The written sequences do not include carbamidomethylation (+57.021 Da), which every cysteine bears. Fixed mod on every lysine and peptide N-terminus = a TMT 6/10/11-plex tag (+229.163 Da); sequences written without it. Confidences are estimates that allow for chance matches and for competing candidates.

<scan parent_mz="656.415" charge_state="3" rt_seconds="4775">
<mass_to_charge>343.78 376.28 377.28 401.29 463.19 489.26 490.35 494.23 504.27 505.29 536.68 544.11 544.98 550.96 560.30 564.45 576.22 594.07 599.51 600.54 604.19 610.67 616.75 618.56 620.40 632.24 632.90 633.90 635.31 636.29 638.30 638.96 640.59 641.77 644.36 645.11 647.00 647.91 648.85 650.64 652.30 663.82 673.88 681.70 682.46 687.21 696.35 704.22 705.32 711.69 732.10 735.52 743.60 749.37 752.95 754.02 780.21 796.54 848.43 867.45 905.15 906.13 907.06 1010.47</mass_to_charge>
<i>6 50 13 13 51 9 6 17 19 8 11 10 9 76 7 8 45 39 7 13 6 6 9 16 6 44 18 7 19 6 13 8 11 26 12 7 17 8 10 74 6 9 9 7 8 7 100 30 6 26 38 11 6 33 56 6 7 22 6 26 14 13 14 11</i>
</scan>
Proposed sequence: KLTWLYQLSK (prob. 99%)
Modified residues: only the fixed ones; Formula: C86[13C]12H158N17[15N]3O21; Monoisotopic mass: 1966.2224 Da; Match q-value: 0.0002; Protein match: Cullin-1 (Cul1, Q9WTX6); Location: 578-587; Protein's organism: Mus musculus
What each peak is: 376.28 -> y1 | 377.28 -> y1 M+1 | 401.29 -> b3^2 | 463.19 -> y2 | 494.23 -> b4^2 | 550.96 -> b5^2 | 576.22 -> y3 | 632.24 -> b6^2 | 650.64 -> precursor-H2O^3 | 696.35 -> b7^2 | 704.22 -> y4 | 705.32 -> y4 M+1 | 752.95 -> b8^2 | 796.54 -> b9^2 | 867.45 -> y5

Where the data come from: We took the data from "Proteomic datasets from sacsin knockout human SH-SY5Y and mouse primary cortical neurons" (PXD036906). Material from Mus musculus was analysed. Proteolysis was carried out with trypsin. Fragmentation technique: CID. MS2 resolution: low (0.5 m/z tolerance).